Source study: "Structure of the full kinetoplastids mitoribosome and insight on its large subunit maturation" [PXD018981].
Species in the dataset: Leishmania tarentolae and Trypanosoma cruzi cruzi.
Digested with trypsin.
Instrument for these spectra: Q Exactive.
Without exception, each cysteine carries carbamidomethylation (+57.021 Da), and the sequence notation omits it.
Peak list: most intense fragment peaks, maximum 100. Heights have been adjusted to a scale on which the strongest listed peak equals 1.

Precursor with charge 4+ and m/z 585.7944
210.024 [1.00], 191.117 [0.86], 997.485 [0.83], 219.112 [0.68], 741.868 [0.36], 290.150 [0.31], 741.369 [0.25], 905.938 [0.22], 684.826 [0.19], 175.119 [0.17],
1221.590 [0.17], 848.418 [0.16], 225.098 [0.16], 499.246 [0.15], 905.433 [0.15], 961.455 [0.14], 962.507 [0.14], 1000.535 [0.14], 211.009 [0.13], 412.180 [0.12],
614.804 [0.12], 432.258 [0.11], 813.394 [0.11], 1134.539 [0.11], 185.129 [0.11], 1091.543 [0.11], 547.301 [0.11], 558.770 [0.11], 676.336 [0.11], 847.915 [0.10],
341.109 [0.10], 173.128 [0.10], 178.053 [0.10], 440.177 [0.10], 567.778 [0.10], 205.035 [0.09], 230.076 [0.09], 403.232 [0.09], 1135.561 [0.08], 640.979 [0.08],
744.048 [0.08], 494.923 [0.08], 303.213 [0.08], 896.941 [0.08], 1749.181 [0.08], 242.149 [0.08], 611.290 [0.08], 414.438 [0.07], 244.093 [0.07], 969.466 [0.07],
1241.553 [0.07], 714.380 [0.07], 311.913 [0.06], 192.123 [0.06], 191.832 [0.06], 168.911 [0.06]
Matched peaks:
- 175.119: y(1)
- 185.129: int AL
- 191.117: a(2)
- 219.112: b(2)
- 225.098: int SH
- 230.076: int DGG
- 242.149: int LQ
- 244.093: int QD
- 290.150: b(3)
- 403.232: b(4)
- 499.246: y(8)^2
- 547.301: y(4)
- 558.770: y(9)-H2O^2
- 567.778: y(9)^2
- 611.290: y(10)^2
- 676.336: y(5)
- 684.826: y(11)^2
- 741.369: y(12)^2
- 741.868: y(12)^2 13C
- 813.394: y(6)
- 847.915: y(15)^2
- 848.418: y(15)^2 13C
- 905.433: y(16)^2
- 905.938: y(16)^2 13C
- 961.455: b(18)^2
- 969.466: y(17)^2
- 997.485: y(8)
- 1134.539: y(9)
- 1221.590: y(10)
Likeliest peptide: AFALQDGGVLFSHPSHEQIMR (99%)
PTMs: none
Formula: C104H158N30O30S
Explained intensity: 65%
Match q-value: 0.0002
Neutral mass: 2339.148 Da